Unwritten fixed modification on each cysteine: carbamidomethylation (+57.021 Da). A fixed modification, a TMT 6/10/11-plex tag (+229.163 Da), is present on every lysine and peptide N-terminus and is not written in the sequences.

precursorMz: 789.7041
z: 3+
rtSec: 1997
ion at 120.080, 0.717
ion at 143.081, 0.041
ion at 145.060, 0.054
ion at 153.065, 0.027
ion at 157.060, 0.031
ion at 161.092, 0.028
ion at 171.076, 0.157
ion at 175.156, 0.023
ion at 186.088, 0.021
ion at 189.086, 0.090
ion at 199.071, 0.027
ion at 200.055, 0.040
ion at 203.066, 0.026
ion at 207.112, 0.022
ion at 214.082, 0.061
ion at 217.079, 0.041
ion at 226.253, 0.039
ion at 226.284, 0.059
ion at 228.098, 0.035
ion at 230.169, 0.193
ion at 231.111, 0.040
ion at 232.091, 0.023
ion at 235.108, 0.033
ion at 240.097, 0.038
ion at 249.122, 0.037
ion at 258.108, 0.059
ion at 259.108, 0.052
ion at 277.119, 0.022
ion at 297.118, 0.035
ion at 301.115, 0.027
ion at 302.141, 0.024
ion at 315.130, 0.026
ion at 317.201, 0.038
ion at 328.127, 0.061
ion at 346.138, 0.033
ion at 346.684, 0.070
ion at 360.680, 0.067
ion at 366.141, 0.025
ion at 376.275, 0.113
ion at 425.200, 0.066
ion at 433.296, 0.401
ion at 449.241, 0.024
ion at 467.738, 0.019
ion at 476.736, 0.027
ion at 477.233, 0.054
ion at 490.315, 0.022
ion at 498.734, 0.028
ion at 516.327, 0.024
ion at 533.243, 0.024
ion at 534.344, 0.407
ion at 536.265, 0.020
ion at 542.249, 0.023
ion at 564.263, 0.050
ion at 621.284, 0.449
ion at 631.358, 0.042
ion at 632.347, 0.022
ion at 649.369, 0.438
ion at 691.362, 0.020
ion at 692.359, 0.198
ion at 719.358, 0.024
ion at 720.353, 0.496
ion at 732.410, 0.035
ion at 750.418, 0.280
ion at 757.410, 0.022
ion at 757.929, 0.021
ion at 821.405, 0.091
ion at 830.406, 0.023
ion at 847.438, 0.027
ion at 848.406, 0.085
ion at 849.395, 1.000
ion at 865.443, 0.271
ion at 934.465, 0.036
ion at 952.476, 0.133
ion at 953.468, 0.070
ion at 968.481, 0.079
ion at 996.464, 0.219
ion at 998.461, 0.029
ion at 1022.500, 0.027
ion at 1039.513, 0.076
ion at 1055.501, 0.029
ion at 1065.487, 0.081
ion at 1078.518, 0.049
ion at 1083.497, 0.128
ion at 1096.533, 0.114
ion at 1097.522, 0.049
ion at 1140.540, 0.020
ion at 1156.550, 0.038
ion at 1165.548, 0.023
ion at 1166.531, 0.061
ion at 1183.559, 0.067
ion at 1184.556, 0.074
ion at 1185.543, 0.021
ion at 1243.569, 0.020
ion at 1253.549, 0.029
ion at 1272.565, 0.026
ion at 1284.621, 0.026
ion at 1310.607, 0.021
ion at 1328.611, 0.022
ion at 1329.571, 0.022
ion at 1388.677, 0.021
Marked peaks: 120.080 (Imm-F) | 145.060 (int. SG) | 161.092 (int. ST-CO) | 171.076 (int. ST-H2O) | 189.086 (int. ST) | 199.071 (int. N[Deamidated]T-H2O) | 203.066 (int. SN[Deamidated]) | 207.112 (int. FS-CO) | 214.082 (int. SGS-H2O) | 217.079 (int. N[Deamidated]T) | 230.169 (whole tag) | 232.091 (int. SGS) | 235.108 (int. FS) | 249.122 (int. EF-CO) | 259.108 (int. EF-H2O) | 277.119 (int. EF) | 317.201 (b1) | 376.275 (y1) | 433.296 (y2) | 449.241 (a2) | 467.738 (y7-H2O^2) | 476.736 (y7^2) | 477.233 (b2) | 516.327 (y3-H2O) | 534.344 (y3) | 536.265 (a3) | 564.263 (b3) | 621.284 (b4) | 631.358 (y4-H2O) | 632.347 (y4-NH3) | 649.369 (y4) | 692.359 (a5) | 720.353 (b5) | 732.410 (y5-H2O) | 750.418 (y5) | 821.405 (a6) | 847.438 (y6-H2O) | 849.395 (b6) | 865.443 (y6) | 934.465 (y7-H2O) | 952.476 (y7) | 996.464 (b7) | 1039.513 (y8) | 1055.501 (a8) | 1065.487 (b8-H2O) | 1078.518 (y9-H2O) | 1083.497 (b8) | 1096.533 (y9) | 1156.550 (a9) | 1165.548 (y10-H2O) | 1166.531 (b9-H2O) | 1183.559 (y10) | 1184.556 (b9) | 1253.549 (b10-H2O) | 1284.621 (y11) | 1328.611 (b11)
Peptide candidates:
- SCSGVEFSTSGSSN[Deamidated]TDTGK [0.99]
Modified residues: deamidation on N14
Calculated mass: 2366.0949 Da
Precursor mass error: -1.9 ppm
Bond coverage: 18 of 18
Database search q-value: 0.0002
From protein: Non-selective voltage-gated ion channel VDAC2 (VDAC2, P45880)
Location: 46-64
Observed mass: 2366.090 Da
Order taken from the database: none

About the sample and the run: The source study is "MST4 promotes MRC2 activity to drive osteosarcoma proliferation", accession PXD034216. Species sampled: Homo sapiens. Experimental condition: strain: SaOS-2; material: osteosarcoma cells; tmt mix: MST4 overexpression and empty vector control, three replicates each. The proteins underwent trypsin digestion. Fragmentation: HCD; instrument: Orbitrap Fusion.